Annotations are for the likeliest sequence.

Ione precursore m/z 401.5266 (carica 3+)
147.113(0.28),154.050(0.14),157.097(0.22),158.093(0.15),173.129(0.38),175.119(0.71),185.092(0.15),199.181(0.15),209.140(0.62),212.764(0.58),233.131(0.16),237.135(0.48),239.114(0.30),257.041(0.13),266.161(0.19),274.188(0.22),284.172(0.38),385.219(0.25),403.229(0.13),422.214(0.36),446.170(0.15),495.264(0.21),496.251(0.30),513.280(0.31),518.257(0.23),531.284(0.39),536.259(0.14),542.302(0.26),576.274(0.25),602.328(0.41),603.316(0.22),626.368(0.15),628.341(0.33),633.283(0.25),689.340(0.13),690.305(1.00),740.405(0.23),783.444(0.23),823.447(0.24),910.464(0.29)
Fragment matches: 147.113 = y1 +K, 284.172 = y2 +H, 385.219 = y3 +T, 513.280 = y4 +Q, 626.368 = y5 +I, 740.405 = y6 +N, 536.259 = y9^2+ +PSM[Oxidation], 690.305 = b6, 266.161 = y2-H2O, 495.264 = y4-H2O, 496.251 = y4-NH3, 823.447 = y7-CH4SO, 446.170 = internal PSM[Oxidation]N
Interpretation: MPSM[Oxidation]NIQTHK
Est. probability: 90%
Competing matches: M[Oxidation]PSMNIQTHK 10%
Precursor error: -0.3 ppm; Share of listed intensity explained: 33%; Backbone bonds with an ion: 7 of 9; Protein: Neuroblast differentiation-associated protein AHNAK (AHNAK, Q09666); Precursor neutral mass: 1201.558 Da; Residues whose order the peaks leave open: P2-M4

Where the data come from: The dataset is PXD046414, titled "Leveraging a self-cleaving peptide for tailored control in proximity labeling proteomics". Sample: Homo sapiens. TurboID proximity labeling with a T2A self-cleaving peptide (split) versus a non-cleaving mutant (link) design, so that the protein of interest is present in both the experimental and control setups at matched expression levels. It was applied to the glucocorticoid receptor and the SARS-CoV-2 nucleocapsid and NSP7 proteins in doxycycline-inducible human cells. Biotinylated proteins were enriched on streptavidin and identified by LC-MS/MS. enzyme=trypsin. The spectra were recorded on Q Exactive HF. Multiply charged fragments may be listed at their singly charged m/z, since the data were charge-deconvoluted.